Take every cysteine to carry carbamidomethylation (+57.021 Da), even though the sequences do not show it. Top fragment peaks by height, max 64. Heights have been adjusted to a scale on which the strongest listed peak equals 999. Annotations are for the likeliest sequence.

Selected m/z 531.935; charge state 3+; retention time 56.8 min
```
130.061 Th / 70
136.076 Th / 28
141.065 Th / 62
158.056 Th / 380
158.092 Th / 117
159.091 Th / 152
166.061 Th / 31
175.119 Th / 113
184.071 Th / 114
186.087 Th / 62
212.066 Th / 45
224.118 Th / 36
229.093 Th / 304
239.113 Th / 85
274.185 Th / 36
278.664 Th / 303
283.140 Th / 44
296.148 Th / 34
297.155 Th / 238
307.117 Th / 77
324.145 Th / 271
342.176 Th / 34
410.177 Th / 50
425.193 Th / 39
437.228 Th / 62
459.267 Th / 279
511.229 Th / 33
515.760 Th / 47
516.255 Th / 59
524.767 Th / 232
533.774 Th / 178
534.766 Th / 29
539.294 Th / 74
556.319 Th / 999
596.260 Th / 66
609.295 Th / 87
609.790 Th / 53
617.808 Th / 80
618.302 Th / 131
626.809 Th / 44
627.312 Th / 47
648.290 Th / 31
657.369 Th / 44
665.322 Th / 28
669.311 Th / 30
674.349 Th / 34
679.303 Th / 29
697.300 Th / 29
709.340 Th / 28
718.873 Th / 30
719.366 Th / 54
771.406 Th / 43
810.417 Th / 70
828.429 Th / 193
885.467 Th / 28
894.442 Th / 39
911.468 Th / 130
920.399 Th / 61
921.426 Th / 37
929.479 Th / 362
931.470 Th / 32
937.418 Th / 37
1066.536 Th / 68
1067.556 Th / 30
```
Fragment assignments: y1 +R 175.119, y2 +V 274.185, y4 +GQ 459.267, y5 +P 556.319, y5++ 278.664, y6 +T 657.369, y7 +N 771.406, y8 +G 828.429, y9 +T 929.479, y10 +H 1066.536, y10++ 533.774, y11++ +W 626.809, y13++ +AL 718.873, b1 +(+43.01)-N 158.056, b2 +A 229.093, b3 +L 342.176, b5 +WH 665.322, b8 +TGN 937.418, y1-NH3 158.092, y5-NH3 539.294, y8-H2O 810.417, y9-H2O 911.468, y10-H2O++ 524.767, y11-H2O++ 617.808, y11-NH3++ 618.302, y12-H2O++ 674.349, b2-NH3 212.066, b4-NH3 511.229, b5-NH3 648.290, b8-NH3 920.399, a1 130.061, internal GQ 186.087, internal HT 239.113, internal PGQ 283.140, internal WH-CO 296.148, internal WH 324.145, internal HTGN 410.177, internal WHT 425.193, internal LWH 437.228, immonium W 159.091, y11++ isotope 627.312
ID: (+43.01)-NALWHTGNTPGQVR
Confidence: very likely, 85%
Competing matches: something unlisted, long shot, 15%
Mods: carbamylation on the N-terminus
Formula: C68H104N24O21
Share of listed intensity explained: 81%
Precursor neutral mass: 1592.783 Da
Residues whose order the peaks leave open: G11-Q12

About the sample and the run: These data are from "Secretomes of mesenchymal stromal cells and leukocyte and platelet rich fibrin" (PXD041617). Sample organism: Homo sapiens. Sample details: material: L-PRF conditioned medium; extract: conditioned medium, 3 kDa ultrafiltration. Protease used: trypsin. The mass spectrometer used was LTQ Orbitrap Elite, with HCD as the fragmentation method.